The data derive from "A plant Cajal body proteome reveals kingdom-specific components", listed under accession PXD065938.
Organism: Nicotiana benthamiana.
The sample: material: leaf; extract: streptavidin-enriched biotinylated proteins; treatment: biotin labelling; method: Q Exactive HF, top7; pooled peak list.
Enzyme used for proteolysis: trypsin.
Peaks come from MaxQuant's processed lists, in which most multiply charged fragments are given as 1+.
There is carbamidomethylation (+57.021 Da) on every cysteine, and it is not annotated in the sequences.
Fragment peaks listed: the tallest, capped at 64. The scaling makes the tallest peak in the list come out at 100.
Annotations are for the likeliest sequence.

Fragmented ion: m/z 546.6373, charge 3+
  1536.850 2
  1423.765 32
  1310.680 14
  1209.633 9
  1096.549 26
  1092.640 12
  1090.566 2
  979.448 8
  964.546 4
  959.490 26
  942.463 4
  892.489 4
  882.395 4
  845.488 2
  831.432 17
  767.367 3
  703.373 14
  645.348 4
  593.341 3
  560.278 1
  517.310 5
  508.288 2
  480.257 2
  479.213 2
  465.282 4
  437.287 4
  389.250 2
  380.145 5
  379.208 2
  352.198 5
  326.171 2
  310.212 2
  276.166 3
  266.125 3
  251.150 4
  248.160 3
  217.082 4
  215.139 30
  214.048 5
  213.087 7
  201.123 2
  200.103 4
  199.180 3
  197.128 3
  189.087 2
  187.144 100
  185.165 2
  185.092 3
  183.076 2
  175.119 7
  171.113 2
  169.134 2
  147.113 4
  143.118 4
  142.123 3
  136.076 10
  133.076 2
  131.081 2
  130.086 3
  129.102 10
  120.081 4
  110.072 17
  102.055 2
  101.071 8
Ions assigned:
m/z 175.119: y(1)+ +R
m/z 276.166: y(2)+ +T
m/z 389.250: y(3)+ +I
m/z 517.310: y(4)+ +Q
m/z 703.373: y(6)+ +GE
m/z 831.432: y(7)+ +Q
m/z 959.490: y(8)+ +Q
m/z 1096.549: y(9)+ +H
m/z 1209.633: y(10)+ +L
m/z 1310.680: y(11)+ +T
m/z 1423.765: y(12)+ +I
m/z 1536.850: y(13)+ +L
m/z 215.139: b(2)+ +TL
m/z 942.463: y(8)-NH3+
m/z 197.128: b(2)-H2O+
m/z 310.212: b(3)-H2O+
m/z 187.144: a(2)+
m/z 251.150: int. LH
m/z 266.125: int. HQ
m/z 352.198: int. TLH
m/z 379.208: int. LHQ
m/z 465.282: int. ITLH
m/z 480.257: int. TLHQ
m/z 101.071: Q immonium
m/z 102.055: E immonium
m/z 110.072: H immonium
First choice: TLITLHQQGEQITR
Reliability: 99%
Modifications: none
Mass error: +0.2 ppm
Share of listed intensity explained: 71%
Measured neutral mass: 1636.890 Da
Order taken from the database: G9-E10